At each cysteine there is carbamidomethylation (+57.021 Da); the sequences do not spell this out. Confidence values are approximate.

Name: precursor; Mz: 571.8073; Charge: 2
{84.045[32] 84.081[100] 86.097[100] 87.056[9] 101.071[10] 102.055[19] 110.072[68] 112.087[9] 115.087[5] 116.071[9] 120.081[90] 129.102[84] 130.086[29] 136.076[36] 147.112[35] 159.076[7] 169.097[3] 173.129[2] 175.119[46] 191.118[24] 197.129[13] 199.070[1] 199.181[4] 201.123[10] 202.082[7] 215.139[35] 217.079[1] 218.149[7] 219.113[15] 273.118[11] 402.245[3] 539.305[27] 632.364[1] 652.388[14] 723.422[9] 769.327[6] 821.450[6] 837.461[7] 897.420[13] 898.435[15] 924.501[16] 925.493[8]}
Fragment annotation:
86.097  imm L/I
120.081  imm F
110.072  imm H
175.119  y1+
539.305  y4+
191.118  a2+
924.501  y8+
219.113  b2+
652.388  y5+
273.118  int(ASN)
112.087  imm R-NH3
87.056  imm N
723.422  y6+
202.082  int(SN)
159.076  int(AS)
837.461  y7+
402.245  y3+
ID: FASNALHNLR
Confidence: 99%
Mods: none
Monoisotopic mass: 1141.5992 Da
Bonds covered: 7 of 9
Precursor neutral mass: 1141.600 Da

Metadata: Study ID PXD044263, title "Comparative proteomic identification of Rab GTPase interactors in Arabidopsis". Organism(s): Arabidopsis thaliana. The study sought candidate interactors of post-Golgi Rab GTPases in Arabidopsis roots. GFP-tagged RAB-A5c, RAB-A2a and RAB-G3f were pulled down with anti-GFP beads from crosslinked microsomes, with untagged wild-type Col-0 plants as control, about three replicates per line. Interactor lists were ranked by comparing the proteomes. Experimental condition: strain: Col-0; material: roots; treatment: naphthyl acetic acid; dose: 5 µM; time: 3 days after treatment (17 days growth); medium: 0.3x Murashige and Skoog, 1% sucrose, liquid; extract: anti-GFP co-immunoprecipitation of crosslinked microsomes. The peptides come from proteins digested with trypsin. Instrument | Q Exactive.